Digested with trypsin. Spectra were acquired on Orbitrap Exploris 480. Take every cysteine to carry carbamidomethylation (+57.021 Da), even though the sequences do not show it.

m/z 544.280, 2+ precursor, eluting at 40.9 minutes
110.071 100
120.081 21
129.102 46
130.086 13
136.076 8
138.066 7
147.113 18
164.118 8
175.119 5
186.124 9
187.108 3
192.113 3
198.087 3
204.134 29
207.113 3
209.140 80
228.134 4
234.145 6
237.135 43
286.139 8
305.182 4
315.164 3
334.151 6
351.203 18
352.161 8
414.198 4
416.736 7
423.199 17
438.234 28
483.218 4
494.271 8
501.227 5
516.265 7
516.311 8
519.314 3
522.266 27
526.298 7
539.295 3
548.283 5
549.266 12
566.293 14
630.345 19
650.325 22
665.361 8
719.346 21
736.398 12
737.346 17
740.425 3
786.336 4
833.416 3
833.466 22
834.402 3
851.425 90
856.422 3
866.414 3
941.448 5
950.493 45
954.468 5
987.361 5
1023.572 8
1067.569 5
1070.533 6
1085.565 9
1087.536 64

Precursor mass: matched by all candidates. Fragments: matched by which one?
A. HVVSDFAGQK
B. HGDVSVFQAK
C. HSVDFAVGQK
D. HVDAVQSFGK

D; HVDAVQSFGK.

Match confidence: very strong
Ions assigned: {"immonium H": 110.071, "y8": 851.425, "a2": 209.140, "y1-H2O": 129.102, "y9": 950.493, "b2": 237.135, "y2": 204.134, "y4": 438.234, "b5": 522.266, "b6": 650.325, "immonium F": 120.081, "b7-H2O": 719.346, "y3": 351.203, "y1": 147.113, "b4": 423.199, "y5": 566.293, "y1-NH3": 130.086, "y5-NH3": 549.266, "y7": 736.398, "y2-H2O": 186.124, "b3": 352.161, "a5": 494.271, "y6": 665.361, "int VDA": 286.139, "b3-H2O": 334.151, "b9": 941.448, "y5-H2O": 548.283, "int DAVQ": 414.198, "int VQ": 228.134, "int VQS": 315.164, "y8-NH3": 834.402, "y2-NH3": 187.108, "b8-H2O": 866.414, "y8-H2O": 833.416}